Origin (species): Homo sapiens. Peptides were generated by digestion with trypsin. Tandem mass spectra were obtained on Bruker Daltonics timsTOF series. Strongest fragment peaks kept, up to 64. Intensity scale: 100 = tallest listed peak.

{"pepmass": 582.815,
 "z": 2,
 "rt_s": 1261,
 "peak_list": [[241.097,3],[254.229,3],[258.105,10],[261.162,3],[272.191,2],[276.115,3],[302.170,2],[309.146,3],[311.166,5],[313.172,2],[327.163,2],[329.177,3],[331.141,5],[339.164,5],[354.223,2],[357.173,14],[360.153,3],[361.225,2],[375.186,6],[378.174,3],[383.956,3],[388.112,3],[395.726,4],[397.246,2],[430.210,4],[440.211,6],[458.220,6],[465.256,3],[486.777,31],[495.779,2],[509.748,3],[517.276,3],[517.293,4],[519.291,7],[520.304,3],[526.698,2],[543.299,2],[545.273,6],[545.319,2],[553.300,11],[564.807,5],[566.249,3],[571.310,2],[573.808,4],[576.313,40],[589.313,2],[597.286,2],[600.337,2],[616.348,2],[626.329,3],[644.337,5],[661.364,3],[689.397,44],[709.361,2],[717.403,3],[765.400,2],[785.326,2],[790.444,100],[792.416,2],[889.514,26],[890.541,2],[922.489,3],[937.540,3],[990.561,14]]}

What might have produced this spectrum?
  SSTVTLGC[Carbamidomethyl]LVK: 0.99

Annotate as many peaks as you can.
258.105,b3-H2O+
276.115,b3+
302.170,internal TVT
331.141,internal LGC[Carbamidomethyl]
357.173,b4-H2O+
375.186,b4+
395.726,y7++
430.210,internal GC[Carbamidomethyl]LV
458.220,b5-H2O+
486.777,y9-H2O++
495.779,y9++
519.291,y4+
571.310,b6-H2O+
573.808,p-H2O++
576.313,y5+
589.313,b6+
689.397,y6+
790.444,y7+
889.514,y8+
990.561,y9+

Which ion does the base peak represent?
The peak at m/z 790.444 is y7+: the last 7 residues (TLGCLVK), charge 1+.